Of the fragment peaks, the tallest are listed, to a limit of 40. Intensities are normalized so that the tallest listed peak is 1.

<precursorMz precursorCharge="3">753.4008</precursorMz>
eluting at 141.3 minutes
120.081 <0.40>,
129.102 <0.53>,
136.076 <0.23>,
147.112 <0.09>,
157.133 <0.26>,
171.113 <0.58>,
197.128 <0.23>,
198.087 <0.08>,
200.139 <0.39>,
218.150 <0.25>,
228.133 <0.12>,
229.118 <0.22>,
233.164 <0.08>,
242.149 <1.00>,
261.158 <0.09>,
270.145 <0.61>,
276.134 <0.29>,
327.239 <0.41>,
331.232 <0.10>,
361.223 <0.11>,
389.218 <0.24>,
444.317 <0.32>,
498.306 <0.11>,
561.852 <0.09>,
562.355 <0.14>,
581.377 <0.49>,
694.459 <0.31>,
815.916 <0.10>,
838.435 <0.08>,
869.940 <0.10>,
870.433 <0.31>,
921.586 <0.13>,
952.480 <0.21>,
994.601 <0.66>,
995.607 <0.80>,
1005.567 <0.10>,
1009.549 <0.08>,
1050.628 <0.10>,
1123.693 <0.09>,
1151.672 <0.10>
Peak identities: 242.149 b3 | 171.113 b2 | 129.102 y1-H2O | 581.377 y5 | 120.081 imm. F | 200.139 y2-H2O | 444.317 y4 | 694.459 y6 | 870.433 y15-NH3 2+ | 276.134 internal FQ | 218.150 y2 | 389.218 internal IFQ | 952.480 y16 2+ | 921.586 y8 | 228.133 internal NL | 1151.672 y10 | 1050.628 y9 | 331.232 y3 | 869.940 y15-H2O 2+ | 261.158 internal IF | 147.112 y1 | 233.164 internal IF-CO
Top hit: IGAIFQTNM[+15.9949]DTENLIHLIAK 99%
Modified residues: oxidation on M9 | Elemental formula: C100H164N26O31S | Calculated monoisotopic mass: 2257.1777 Da | Intensity explained: 59% | Bonds covered: 12 of 19 | Residues whose order the peaks leave open: I1-G2, F5-D10, N13-L14

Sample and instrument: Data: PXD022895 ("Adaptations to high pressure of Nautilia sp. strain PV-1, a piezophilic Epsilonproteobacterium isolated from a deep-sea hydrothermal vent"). The sample was taken from Nautilia sp. PV-1. Recorded for this sample: strain: PV-1; material: cells; genome: NZ_CP026530. enzyme=trypsin. Spectra from Q Exactive HF.